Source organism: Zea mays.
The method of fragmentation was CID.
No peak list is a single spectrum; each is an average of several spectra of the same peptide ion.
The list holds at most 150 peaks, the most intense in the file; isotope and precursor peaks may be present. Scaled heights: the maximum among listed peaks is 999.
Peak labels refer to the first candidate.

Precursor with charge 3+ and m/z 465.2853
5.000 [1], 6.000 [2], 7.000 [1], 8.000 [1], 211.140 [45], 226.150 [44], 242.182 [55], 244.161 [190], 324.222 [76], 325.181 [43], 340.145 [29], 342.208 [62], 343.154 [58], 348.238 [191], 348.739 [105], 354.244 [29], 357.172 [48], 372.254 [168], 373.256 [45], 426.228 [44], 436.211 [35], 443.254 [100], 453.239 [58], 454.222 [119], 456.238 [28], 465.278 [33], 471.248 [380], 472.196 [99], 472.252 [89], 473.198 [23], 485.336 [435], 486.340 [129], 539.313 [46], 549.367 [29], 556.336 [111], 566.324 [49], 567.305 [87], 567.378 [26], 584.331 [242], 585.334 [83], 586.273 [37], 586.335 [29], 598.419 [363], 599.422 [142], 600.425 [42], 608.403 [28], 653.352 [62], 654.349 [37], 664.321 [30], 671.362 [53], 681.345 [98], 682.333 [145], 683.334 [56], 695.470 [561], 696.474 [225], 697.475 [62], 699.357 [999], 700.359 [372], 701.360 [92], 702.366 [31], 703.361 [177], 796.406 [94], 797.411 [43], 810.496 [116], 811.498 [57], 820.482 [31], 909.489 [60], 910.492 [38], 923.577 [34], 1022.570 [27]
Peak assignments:
211.140 → b2-NH3
226.150 → y2-H2O
242.182 → LK internal
244.161 → y2
324.222 → PLL internal
325.181 → b3-NH3
342.208 → b3
343.154 → VNE internal
348.238 → y6++
348.739 → y6++ isotope
354.244 → y3-H2O
357.172 → NEL internal
372.254 → y3
373.256 → y3 isotope
443.254 → a4
453.239 → b4-H2O
454.222 → b4-NH3
456.238 → VNEL internal
465.278 → precursor+++
471.248 → b4
472.196 → NELD internal
472.252 → b4 isotope
473.198 → NELD internal isotope
485.336 → y4
486.340 → y4 isotope
549.367 → PLLKP internal
556.336 → a5
566.324 → b5-H2O
567.305 → b5-NH3
584.331 → b5
585.334 → b5 isotope
586.335 → b5 2nd isotope
598.419 → y5
599.422 → y5 isotope
600.425 → y5 2nd isotope
671.362 → a6
681.345 → b6-H2O
682.333 → b6-NH3
683.334 → b6-NH3 isotope
695.470 → y6
696.474 → y6 isotope
697.475 → y6 2nd isotope
699.357 → b6
700.359 → b6 isotope
701.360 → b6 2nd isotope
702.366 → b6 3rd isotope
796.406 → b7
797.411 → b7 isotope
810.496 → y7
811.498 → y7 isotope
909.489 → b8
910.492 → b8 isotope
923.577 → y8
1022.570 → b9
Peptide matches:
1. KVNELDPLLKPK (prob. 0.99)
Modified residues: none
Chemical formula: C64H112N16O18
Calculated mass: 1392.8341 Da
Backbone bonds with an ion: 8 of 11
Stretches of unproven order: K1-N3, P11-K12